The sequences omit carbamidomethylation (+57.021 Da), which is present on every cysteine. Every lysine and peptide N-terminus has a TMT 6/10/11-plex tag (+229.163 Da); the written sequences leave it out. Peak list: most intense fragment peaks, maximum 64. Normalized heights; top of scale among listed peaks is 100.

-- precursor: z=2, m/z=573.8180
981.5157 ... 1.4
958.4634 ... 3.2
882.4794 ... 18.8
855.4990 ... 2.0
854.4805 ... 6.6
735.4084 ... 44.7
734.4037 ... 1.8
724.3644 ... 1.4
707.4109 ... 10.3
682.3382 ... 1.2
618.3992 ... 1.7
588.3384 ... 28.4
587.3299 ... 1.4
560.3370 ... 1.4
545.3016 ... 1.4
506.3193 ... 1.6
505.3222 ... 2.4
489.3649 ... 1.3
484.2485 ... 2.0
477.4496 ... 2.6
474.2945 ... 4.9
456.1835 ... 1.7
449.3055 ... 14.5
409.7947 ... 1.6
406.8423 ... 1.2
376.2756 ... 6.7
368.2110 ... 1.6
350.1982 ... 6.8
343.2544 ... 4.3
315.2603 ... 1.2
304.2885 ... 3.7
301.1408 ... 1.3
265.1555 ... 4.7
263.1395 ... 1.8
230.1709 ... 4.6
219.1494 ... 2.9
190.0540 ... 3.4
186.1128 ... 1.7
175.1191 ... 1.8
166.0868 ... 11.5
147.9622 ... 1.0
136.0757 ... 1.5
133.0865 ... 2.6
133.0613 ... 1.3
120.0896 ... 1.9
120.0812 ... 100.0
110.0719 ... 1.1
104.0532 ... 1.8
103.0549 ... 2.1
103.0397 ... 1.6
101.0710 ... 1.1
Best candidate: LMNFFVF
Reliability: firm
PTMs: only the fixed ones; Theoretical neutral mass: 1145.6146 Da; Precursor error: +5.9 ppm; Intensity explained: 73%; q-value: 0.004
Peak annotations: imm F = 120.0812 | b(4) = 735.4084 | b(3) = 588.3384 | b(5) = 882.4794 | y(1) = 166.0868 | a(4) = 707.4109 | a(5) = 854.4805 | b(2) = 474.2945 | y(2) = 265.1555 | whole tag = 230.1709 | b(1) = 343.2544 | imm M = 104.0532 | a(1) = 315.2603

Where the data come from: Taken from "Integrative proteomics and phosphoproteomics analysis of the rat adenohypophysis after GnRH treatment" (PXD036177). Derived from Rattus norvegicus. Conditions of this sample: material: adenohypophysis; multiplexed conditions: negative control and GnRH (gonadorelin) treated. The protease here was trypsin. Acquisition details: instrument Q Exactive HF, fragmentation HCD.